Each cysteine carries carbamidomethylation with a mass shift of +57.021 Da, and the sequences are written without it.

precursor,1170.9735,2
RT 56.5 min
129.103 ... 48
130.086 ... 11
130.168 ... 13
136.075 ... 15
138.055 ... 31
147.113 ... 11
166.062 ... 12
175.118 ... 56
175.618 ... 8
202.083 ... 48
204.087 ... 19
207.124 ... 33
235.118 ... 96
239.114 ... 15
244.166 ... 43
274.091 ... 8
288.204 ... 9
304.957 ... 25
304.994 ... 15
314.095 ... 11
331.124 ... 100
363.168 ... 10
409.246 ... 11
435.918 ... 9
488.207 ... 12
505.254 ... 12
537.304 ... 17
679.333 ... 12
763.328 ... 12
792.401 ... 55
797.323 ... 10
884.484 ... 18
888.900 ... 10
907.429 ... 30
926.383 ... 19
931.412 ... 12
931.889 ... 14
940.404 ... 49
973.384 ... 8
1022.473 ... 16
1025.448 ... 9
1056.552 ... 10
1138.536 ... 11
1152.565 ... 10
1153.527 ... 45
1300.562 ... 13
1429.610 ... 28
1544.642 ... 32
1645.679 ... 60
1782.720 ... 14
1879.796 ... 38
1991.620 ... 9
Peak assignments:
ion	m/z
y1 +R	175.118
y2 +I	288.204
y4 +CG	505.254
y7 +STV	792.401
y8 +D	907.429
y11 +FMD	1300.562
y12 +E	1429.610
y13 +D	1544.642
y14 +T	1645.679
y15 +H	1782.720
y16 +P	1879.796
y16^2	940.404
b2 +SN	202.083
b3 +E	331.124
b7	797.323
y16-NH3^2	931.889
b3-NH3	314.095
int. PH-CO	207.124
int. PH	235.118
int. HT	239.114
Likeliest peptide: SNEMPHTDEFMDDSTVCGIR (confidence 99%)
Modifications: only the fixed ones
Explained intensity: 58%
Protein match: Mitotic checkpoint serine/threonine-protein kinase BUB1 (Bub1, O08901)
Residues: 552-571
Measured neutral mass: 2339.932 Da
Order not fixed by the main ion series: S1-N2, F10-D12, S14-V16, C17-G18

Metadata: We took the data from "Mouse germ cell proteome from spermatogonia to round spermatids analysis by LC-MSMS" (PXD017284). The sample material stems from Mus musculus. Experimental condition: material: male germ cells; fraction: fraction 1. Protein digestion was performed with trypsin. Instrument = Q Exactive HF; fragmentation = HCD.